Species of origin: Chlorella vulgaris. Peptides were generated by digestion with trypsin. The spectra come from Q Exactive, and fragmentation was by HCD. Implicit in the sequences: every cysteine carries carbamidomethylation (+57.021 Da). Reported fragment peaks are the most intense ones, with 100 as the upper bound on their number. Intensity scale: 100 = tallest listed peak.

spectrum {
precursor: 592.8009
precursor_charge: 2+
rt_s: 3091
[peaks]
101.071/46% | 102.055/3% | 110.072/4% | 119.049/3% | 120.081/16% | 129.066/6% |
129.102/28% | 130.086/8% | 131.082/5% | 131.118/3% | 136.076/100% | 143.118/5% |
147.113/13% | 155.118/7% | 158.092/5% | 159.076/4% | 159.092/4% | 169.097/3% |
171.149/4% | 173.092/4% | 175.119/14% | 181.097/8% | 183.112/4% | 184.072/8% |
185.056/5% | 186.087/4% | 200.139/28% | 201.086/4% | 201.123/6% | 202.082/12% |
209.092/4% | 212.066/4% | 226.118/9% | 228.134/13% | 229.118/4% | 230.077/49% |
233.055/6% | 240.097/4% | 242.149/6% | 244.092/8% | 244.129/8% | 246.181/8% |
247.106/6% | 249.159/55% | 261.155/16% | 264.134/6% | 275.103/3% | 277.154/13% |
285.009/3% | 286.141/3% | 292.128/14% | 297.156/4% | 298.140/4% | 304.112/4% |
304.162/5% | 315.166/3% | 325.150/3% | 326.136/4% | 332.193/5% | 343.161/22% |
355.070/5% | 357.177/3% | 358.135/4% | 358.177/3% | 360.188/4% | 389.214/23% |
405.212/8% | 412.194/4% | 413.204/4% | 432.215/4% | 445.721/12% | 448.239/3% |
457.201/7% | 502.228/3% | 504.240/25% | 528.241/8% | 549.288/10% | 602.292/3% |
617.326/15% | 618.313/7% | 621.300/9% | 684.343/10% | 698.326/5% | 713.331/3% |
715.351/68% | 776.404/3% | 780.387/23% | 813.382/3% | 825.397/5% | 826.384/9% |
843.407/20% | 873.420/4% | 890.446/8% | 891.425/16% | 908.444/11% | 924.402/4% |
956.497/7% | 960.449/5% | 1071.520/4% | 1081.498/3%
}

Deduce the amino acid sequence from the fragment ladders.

Converting the precursor at m/z 592.8009 (2+) to neutral mass gives 1183.587 Da.

From the C-terminus, the y series, with water plus one proton (19.018) as its origin:
y1 147.113: +128.095 = K
y2 261.155: +114.042 = N
y3 332.193: +71.038 = A
y4 389.214: +57.021 = G
y5 504.240: +115.026 = D
y6 617.326: +113.086 = L/I
y7 780.387: +163.061 = Y
y8 908.444: +128.057 = Q
Gap between the last y ion and the whole peptide (MH+): 276.15 = a gap that could be L/I + Y

With a proton (1.007) as the starting point, the b ladder from the N-terminus reads:
b2 277.154: +276.147 = a gap that could be L/I + Y
b3 405.212: +128.058 = Q

The steps fix <276.147>QYLDGANK, where a mass stands for residues that they leave open. Read L as L or I.

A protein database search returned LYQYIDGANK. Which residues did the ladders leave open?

The gap of 276.147 is LY, calculated 276.147.
Whole peptide: calculated 1183.587 Da, measured 1183.587.

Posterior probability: 0.99
Annotated peaks:
| m/z | ion |
|---|---|
| 147.113 | y1 |
| 261.155 | y2 |
| 332.193 | y3 |
| 389.214 | y4 |
| 504.240 | y5 |
| 617.326 | y6 |
| 780.387 | y7 |
| 908.444 | y8 |
| 277.154 | b2 |
| 405.212 | b3 |
| 129.102 | y1-H2O |
| 130.086 | y1-NH3 |
| 244.129 | y2-NH3 |
| 315.166 | y3-NH3 |
| 891.425 | y8-NH3 |
| 445.721 | y8-H2O++ |
| 249.159 | a2 |
| 244.092 | internal DGA |
| 286.141 | internal IDG |
| 357.177 | internal IDGA |
| 358.135 | internal DGAN |
| 101.071 | immonium Q |
| 136.076 | immonium Y |